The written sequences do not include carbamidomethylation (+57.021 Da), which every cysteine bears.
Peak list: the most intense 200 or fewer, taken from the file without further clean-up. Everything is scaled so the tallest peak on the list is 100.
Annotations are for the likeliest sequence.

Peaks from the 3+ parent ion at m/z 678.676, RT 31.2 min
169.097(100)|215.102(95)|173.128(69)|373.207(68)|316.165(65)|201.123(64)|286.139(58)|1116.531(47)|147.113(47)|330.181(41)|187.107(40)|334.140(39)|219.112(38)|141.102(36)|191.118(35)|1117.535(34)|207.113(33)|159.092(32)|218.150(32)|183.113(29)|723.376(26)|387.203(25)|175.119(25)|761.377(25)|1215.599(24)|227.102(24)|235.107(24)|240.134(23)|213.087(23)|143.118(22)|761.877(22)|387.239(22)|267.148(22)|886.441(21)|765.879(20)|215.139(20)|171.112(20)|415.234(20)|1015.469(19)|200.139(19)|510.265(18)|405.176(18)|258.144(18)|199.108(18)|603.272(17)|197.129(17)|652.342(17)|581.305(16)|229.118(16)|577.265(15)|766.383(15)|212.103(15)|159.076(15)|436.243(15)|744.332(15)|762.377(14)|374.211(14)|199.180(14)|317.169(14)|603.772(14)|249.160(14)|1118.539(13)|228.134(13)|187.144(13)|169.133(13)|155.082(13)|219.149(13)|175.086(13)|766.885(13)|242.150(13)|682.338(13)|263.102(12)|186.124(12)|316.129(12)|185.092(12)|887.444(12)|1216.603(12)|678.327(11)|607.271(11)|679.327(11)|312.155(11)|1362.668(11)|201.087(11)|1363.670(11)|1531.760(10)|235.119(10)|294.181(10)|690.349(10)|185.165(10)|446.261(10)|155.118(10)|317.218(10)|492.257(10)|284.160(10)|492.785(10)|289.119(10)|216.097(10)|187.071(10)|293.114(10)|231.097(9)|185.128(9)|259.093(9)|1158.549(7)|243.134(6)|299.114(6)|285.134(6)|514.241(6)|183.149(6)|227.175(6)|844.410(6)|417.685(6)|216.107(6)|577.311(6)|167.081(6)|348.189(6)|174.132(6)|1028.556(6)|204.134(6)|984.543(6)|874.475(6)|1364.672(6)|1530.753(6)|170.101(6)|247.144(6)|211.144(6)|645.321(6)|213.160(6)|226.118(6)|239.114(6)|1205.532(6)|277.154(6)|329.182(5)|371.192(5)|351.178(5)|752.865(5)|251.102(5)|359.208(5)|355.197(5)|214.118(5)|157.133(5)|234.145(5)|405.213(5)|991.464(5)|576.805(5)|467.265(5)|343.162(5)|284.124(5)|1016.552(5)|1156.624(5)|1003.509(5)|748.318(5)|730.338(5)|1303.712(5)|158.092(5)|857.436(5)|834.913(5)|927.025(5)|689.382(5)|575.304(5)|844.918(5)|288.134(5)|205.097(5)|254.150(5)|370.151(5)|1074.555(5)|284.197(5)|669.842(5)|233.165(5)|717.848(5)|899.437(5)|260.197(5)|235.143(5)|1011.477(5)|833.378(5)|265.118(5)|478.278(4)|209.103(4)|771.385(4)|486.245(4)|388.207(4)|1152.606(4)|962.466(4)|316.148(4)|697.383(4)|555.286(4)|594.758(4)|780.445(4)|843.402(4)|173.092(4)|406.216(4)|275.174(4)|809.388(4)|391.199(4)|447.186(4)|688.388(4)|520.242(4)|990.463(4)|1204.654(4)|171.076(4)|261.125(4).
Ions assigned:
147.113 → y1
187.107 → y3^2
214.118 → int. AAA
215.102 → b2
216.107 → b2 13C
240.134 → int. APA
258.144 → a3
286.139 → b3
316.165 → int. FAP
317.169 → int. FAP 13C
330.181 → int. FVT-H2O
334.140 → int. DAF
348.189 → int. FVT
351.178 → int. AAAH
355.197 → y3-H2O
373.207 → y3
374.211 → y3 13C
387.203 → int. AFAP
388.207 → int. AFAP 13C
405.176 → int. DAFA
415.234 → int. PAFV
492.257 → y4-H2O
510.265 → y4
581.305 → y5
645.321 → int. PAFVTE
652.342 → y6
723.376 → y7
765.879 → y14^2
766.383 → y14^2 13C
766.885 → y14^2 13C2
886.441 → y8
887.444 → y8 13C
1116.531 → y10
1117.535 → y10 13C
1118.539 → y10 13C2
1215.599 → y11
1216.603 → y11 13C
1362.668 → y12
1363.670 → y12 13C
1364.672 → y12 13C2
1530.753 → y14
1531.760 → y14 13C
Peptide candidates:
  VDAFAPAFVTEYAAAHPEK (high, 90%)
Mods: none | Elemental formula: C95H136N22O28 | Theoretical neutral mass: 2032.9894 Da | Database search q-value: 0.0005 | Precursor neutral mass: 2033.006 Da

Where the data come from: enzyme=trypsin. The mass spectrometer used was Q Exactive, with HCD as the fragmentation method.